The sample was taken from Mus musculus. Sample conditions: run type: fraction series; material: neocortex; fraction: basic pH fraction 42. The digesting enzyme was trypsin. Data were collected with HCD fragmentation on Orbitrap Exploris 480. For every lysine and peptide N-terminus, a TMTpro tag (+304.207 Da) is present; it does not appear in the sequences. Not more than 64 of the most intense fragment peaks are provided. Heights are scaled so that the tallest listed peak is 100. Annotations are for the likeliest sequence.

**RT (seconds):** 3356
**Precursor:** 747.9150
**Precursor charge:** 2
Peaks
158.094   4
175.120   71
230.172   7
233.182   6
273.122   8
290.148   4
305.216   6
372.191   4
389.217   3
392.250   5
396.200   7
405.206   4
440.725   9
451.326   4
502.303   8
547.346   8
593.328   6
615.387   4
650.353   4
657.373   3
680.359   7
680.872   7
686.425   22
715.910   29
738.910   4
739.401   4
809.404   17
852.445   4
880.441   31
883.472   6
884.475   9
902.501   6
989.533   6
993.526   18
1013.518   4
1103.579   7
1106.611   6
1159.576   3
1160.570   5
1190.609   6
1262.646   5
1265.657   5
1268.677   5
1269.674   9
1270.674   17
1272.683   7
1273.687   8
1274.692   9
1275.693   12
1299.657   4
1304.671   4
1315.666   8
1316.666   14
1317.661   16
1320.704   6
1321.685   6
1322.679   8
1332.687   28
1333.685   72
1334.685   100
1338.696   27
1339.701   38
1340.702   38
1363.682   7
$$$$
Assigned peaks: y1-NH3 158.094, y1 175.120, y2-NH3 273.122, y2 290.148, tag ion 305.216, y3-NH3 372.191, y3 389.217, b1 392.250, y4 502.303, b3 593.328, y5 615.387, b4 680.359, y6 686.425, precursor-H2O++ 738.910, precursor-NH3++ 739.401, b5 809.404, a6 852.445, b6 880.441, y8 902.501, y9 989.533, b7 993.526, y10 1103.579, b8 1106.611, b10 1320.704
Matches:
1) SNSSEALLVDR (almost certain)
Calculated mass: 1493.8010 Da
Precursor error: +9.6 ppm
Share of listed intensity explained: 32%
Backbone bonds with an ion: 10 of 10
Protein's organism: Mus musculus
Observed mass: 1493.815 Da
Residues whose order the peaks leave open: none